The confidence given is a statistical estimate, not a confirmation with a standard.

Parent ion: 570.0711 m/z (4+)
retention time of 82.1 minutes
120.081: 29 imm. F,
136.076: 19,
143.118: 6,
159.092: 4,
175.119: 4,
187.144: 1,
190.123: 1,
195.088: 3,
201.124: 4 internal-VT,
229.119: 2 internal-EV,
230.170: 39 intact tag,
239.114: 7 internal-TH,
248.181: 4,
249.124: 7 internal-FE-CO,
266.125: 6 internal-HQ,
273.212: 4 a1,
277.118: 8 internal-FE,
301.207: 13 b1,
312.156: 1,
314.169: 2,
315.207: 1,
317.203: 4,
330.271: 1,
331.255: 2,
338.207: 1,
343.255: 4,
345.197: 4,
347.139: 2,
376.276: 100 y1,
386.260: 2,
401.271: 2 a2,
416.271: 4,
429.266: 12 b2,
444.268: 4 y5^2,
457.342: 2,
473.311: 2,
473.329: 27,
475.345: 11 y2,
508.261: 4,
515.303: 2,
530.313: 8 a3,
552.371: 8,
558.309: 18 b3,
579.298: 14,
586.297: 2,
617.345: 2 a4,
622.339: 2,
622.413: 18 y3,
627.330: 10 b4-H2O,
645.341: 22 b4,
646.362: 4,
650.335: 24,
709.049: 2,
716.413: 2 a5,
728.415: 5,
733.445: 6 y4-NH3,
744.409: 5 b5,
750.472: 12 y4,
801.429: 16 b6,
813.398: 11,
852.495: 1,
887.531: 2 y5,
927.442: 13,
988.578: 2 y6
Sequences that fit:
1. [TMT6plex]-AQESVGIFEVTHQFVK[TMT6plex] (confidence 99%)
Chemical formula: C99[13C]8H167N23[15N]2O29; Precursor mass error: -0.8 ppm; Matched intensity: 66%; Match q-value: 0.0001; From protein: CXXC motif containing zinc binding protein (Czib, Q8BHG2); Location: 144-159

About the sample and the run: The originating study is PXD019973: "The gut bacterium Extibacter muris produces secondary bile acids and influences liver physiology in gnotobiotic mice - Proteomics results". The analysed material came from Mus musculus. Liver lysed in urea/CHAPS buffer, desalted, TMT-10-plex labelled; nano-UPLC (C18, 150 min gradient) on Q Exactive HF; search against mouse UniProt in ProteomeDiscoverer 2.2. Conditions of this sample: material: liver. Enzyme: trypsin. Spectrometer: Q Exactive HF.